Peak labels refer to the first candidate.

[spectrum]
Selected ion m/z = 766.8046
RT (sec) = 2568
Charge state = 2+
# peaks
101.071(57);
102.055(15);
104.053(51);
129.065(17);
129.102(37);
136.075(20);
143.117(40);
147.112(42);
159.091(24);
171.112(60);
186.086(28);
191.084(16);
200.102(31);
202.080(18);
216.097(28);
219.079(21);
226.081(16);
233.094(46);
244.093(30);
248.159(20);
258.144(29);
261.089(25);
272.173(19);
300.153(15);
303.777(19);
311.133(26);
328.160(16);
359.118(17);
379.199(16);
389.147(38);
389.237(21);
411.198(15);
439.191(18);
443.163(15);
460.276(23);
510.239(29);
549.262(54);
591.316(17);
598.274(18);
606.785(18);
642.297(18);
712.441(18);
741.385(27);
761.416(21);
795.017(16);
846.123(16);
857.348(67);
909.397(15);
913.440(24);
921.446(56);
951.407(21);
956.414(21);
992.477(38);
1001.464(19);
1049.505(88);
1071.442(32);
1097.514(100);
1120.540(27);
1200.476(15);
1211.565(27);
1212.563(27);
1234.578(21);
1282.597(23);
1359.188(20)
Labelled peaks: {"147.112": "y1 +K", "248.159": "y2 +T", "379.199": "y3 +M", "510.239": "y4 +M", "857.348": "y7 +SEM", "956.414": "y8 +V", "1071.442": "y9 +D", "1200.476": "y10 +E", "219.079": "b2 +MS", "129.102": "y1-H2O", "191.084": "a2", "102.055": "immonium E", "104.053": "immonium M"}
Interpretation: MSNEDVSEMMMTK (99%)
Modified residues: none; Elemental formula: C59H101N15O24S4; Monoisotopic mass: 1531.6027 Da; Precursor mass error: -5.2 ppm; Backbone bonds with an ion: 9 of 12; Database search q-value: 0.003; Order not fixed by the main ion series: M1-S2, S7-M9
Likely co-fragmented peptide: MEQAQQWLANPSGDHTGLGEK, charge 3, m/z 766.36; its peaks: b2 261.089, b3 389.147, y7 741.385, y11 1097.514, y12 1211.565, y13 1282.597

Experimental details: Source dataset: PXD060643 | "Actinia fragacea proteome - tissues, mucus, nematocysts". The specimen is from Actinia fragacea. Proteolysis: trypsin. Peptides were fragmented with HCD and the spectra were recorded on Q Exactive HF.